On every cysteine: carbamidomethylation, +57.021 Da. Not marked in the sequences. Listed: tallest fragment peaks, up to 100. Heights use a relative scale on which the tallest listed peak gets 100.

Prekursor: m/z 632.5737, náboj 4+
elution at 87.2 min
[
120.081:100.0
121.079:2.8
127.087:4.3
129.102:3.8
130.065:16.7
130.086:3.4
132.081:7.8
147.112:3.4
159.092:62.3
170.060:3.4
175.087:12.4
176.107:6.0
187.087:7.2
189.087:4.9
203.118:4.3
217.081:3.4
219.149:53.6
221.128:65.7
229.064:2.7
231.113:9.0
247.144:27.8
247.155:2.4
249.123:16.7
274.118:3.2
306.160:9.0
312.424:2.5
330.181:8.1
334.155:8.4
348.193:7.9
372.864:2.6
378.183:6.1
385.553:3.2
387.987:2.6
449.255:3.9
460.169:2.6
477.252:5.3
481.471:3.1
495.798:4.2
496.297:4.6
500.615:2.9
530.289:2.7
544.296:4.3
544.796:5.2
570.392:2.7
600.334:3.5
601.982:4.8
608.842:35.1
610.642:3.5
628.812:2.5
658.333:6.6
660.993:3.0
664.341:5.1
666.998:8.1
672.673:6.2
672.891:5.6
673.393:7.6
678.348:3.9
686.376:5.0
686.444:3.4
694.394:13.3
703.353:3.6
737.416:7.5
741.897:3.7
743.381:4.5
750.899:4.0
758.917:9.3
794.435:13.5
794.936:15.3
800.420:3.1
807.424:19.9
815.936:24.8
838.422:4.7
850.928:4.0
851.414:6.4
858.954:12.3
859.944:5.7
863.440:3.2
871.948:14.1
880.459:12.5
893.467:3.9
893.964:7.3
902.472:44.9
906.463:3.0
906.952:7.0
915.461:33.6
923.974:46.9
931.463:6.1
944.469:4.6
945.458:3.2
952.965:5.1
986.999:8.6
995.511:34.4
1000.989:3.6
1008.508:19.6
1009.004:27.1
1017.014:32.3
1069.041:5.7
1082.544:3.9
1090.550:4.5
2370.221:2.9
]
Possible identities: {"VFTFWSENEK[Carbamyl]PEVRRFGVEK": "very likely, 85%"}
Modifications: carbamylation on K10; Theoretical neutral mass: 2526.2656 Da; Error: +0.1 ppm; Source protein: Sequestosome-1-like isoform X1 (LOC113496361, A0A7E5VT66); Location: 9-28; Organism: Trichoplusia ni; Neutral mass: 2526.266 Da
Peak identities:
  147.112 y_1
  495.798 y_8++
  608.842 y_10++
  694.394 y_11++
  758.917 y_12++
  815.936 y_13++
  544.296 y_13+++
  880.459 y_14++
  923.974 y_15++
  1017.014 y_16++
  678.348 y_16+++
  1090.550 y_17++
  247.144 b_2
  348.193 b_3
  129.102 y_1-H2O
  130.086 y_1-NH3
  600.334 y_10-NH3++
  807.424 y_13-NH3++
  871.948 y_14-NH3++
  915.461 y_15-NH3++
  1008.508 y_16-NH3++
  330.181 b_3-H2O
  477.252 b_4-H2O
  219.149 a_2
  189.087 internal SE-CO
  217.081 internal SE
  221.128 internal FT-CO
  231.113 internal FT-H2O
  249.123 internal FT
  274.118 internal WS
  306.160 internal FW-CO
  334.155 internal FW
  460.169 internal SENE
  120.081 immonium F
  159.092 immonium W
  496.297 y_8++ M+1
  1009.004 y_16-NH3++ M+1

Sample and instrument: The sample derives from Trichoplusia ni. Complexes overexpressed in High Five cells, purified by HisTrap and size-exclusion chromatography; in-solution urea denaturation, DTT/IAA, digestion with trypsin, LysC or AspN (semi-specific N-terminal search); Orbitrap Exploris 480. Sample details: strain: High Five cells; material: purified recombinant human UBR4/KCMF1/CALM1 complex with copurified insect proteins; extract: HisTrap affinity and size-exclusion purification. enzyme=trypsin. Instrument: Orbitrap Exploris 480; fragmentation: HCD.